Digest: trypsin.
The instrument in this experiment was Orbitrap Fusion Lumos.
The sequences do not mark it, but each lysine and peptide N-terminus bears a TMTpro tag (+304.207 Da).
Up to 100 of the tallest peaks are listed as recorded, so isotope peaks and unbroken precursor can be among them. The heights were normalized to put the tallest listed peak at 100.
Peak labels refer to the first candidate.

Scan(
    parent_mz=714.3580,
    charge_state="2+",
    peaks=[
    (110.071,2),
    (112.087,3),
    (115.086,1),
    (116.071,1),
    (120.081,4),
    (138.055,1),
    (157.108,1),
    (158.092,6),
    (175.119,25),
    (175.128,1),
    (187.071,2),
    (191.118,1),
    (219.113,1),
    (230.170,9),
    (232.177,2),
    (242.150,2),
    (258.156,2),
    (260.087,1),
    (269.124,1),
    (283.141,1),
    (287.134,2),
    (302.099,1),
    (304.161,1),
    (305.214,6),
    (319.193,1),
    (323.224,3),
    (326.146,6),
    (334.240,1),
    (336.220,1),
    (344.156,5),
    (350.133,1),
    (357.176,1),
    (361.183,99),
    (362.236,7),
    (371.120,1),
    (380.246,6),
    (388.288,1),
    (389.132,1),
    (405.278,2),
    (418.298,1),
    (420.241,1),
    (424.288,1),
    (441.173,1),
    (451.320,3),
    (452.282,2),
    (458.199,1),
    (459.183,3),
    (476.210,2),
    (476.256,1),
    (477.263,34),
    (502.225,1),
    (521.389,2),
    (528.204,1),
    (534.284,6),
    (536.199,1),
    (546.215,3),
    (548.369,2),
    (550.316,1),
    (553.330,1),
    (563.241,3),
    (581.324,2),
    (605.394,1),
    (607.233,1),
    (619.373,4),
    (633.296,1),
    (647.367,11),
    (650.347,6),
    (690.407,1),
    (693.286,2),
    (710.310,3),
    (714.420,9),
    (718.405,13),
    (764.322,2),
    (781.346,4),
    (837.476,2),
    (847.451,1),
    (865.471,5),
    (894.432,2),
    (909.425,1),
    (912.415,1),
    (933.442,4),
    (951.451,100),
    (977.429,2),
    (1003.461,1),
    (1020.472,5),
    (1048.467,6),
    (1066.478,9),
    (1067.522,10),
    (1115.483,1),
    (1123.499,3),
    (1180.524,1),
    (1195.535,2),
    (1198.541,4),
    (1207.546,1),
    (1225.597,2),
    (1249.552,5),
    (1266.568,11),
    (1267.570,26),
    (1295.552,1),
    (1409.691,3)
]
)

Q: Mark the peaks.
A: 112.087 imm. R-NH3, 120.081 imm. F, 157.108 y1-H2O, 158.092 y1-NH3, 175.119 y1, 187.071 internal GE, 191.118 internal AF-CO, 219.113 internal AF, 242.150 internal GIA, 260.087 internal SDG, 287.134 y2-NH3, 302.099 internal DGE, 304.161 y2, 305.214 cleaved tag, 334.240 a1, 344.156 y3-NH3, 350.133 internal FSD, 357.176 internal N(deam)GIA, 361.183 y3, 362.236 b1, 389.132 internal SDGE, 458.199 y4-H2O, 459.183 y4-NH3, 476.210 y4, 477.263 b2, 534.284 b3, 546.215 y5-NH3, 563.241 y5, 619.373 a4, 647.367 b4, 690.407 a5, 693.286 y6-NH3, 710.310 y6, 718.405 b5, 764.322 y7-NH3, 781.346 y7, 837.476 a6, 865.471 b6, 894.432 y8, 933.442 y9-H2O, 951.451 y9, 1048.467 y10-H2O, 1066.478 y10

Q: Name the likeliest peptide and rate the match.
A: GN(deam)GIAFSDGER
Conf.: high, 99%